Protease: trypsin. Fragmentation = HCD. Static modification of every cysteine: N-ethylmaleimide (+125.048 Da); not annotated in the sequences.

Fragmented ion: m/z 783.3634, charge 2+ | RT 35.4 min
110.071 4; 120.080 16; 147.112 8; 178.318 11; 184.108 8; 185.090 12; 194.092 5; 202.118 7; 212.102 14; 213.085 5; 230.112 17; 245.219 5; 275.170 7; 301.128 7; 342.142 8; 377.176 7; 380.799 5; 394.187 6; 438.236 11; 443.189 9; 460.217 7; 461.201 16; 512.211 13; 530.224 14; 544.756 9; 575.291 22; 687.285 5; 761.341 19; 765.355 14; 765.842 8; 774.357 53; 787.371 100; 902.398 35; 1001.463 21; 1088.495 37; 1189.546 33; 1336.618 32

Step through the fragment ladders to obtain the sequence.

With m/z 783.3634 and charge 2+, the precursor has a neutral mass of 1564.712 Da.

y series, C-terminal end first, starting from the mass of water plus a proton (19.018):
y1 147.112: +128.094 = K
y2 275.170: +128.058 = Q
y3 438.236: +163.066 = Y
y4 575.291: +137.055 = H
y6 787.371: +212.080 = maybe D + P; order not shown
y7 902.398: +115.027 = D
y8 1001.463: +99.065 = V
y9 1088.495: +87.032 = S
y10 1189.546: +101.051 = T
y11 1336.618: +147.072 = F
End of the y ladder to MH+: 229.10 = maybe Q + T; order not shown

For the b series, read from the N-terminus and start from a proton (1.007):
b2 230.112: +229.105 = maybe Q + T; order not shown
b3 377.176: +147.064 = F

Together the steps give (229.105 Da)FTSVD(212.080 Da)HYQK, with each open stretch written as its mass.

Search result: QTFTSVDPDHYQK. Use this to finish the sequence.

The gap of 229.105 is QT, calculated 229.106.
The gap of 212.080 is PD, calculated 212.080.
Whole peptide: calculated 1564.716 Da, measured 1564.712.

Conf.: 99%
Peak assignments: y6 (787.371) | p-H2O++ (774.357) | y9 (1088.495) | y7 (902.398) | y10 (1189.546) | y11 (1336.618) | y4 (575.291) | y8 (1001.463) | b7-H2O (761.341) | b2 (230.112) | b4-NH3 (461.201) | immonium F (120.080) | b2-H2O (212.102) | y3 (438.236) | y7-NH3++ (443.189) | y9++ (544.756) | y1 (147.112) | a2 (202.118) | y2 (275.170) | b3 (377.176) | b4-H2O (460.217) | HY internal (301.128) | y6++ (394.187) | b2-NH3 (213.085) | immonium H (110.071)